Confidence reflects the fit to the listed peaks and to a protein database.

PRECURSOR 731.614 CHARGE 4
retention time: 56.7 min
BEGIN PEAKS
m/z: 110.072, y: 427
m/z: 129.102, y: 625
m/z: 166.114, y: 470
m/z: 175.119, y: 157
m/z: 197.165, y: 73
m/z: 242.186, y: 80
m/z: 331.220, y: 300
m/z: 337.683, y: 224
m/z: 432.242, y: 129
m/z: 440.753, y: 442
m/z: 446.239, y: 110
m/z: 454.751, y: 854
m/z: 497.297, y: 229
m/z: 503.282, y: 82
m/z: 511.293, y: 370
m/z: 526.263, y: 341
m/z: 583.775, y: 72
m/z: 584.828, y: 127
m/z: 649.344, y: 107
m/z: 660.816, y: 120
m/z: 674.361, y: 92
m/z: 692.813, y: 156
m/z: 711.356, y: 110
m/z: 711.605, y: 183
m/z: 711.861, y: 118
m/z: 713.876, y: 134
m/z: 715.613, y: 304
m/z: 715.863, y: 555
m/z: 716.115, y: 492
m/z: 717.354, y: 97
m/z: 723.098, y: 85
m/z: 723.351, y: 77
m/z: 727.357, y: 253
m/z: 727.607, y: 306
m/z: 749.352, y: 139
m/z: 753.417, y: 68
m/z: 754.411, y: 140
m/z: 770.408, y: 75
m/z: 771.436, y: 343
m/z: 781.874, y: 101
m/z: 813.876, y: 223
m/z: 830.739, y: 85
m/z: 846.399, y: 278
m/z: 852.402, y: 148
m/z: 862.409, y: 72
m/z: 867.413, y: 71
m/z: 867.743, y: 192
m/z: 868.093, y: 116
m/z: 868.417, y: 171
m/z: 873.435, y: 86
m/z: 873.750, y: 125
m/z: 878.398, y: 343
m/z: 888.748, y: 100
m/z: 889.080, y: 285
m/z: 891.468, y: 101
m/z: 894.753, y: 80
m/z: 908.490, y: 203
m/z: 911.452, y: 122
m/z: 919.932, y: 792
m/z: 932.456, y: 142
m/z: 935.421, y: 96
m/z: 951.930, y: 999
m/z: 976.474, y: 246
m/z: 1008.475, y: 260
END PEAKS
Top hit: KLQSLSNHLFEELAM(+15.99)DVYDEVDRR
Probability correct: 99%
Mods: oxidation on M15 | Share of listed intensity explained: 74% | Bond coverage: 14 of 23 | Source protein: ARF GTPase-activating protein GIT2 (GIT2, Q14161) | Protein positions: 269-292 | Taxon: Homo sapiens | Observed mass: 2922.427 Da
Identified fragments: 110.072 imm. H | 166.114 y2++ | 175.119 y1+ | 242.186 b2+ | 331.220 y2+ | 337.683 y5++ | 454.751 b8++ | 511.293 b9++ | 526.263 y8++ | 583.775 y9++ | 584.828 b10++ | 649.344 b11++ | 660.816 y11-CH4SO++ | 674.361 y5+ | 692.813 y11++ | 713.876 b12++ | 715.613 precursor-CH4SO++++ | 715.863 precursor-CH4SO++++ isotope | 716.115 precursor-CH4SO++++ 2nd isotope | 717.354 y12-CH4SO++ | 727.357 precursor-NH3++++ | 727.607 precursor-NH3++++ isotope | 749.352 y12++ | 753.417 b7-H2O+ | 754.411 b7-NH3+ | 770.408 b13++ | 771.436 b7+ | 781.874 y13-CH4SO++ | 813.876 y13++ | 846.399 y14-CH4SO++ | 878.398 y14++ | 891.468 b8-NH3+ | 894.753 y22+++ | 908.490 b8+ | 919.932 y15-CH4SO++ | 932.456 y23+++ | 935.421 y7-NH3+ | 951.930 y15++ | 976.474 y16-CH4SO++ | 1008.475 y16++

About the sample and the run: Sample from Homo sapiens. Proteins were digested with trypsin. Frag. method: HCD.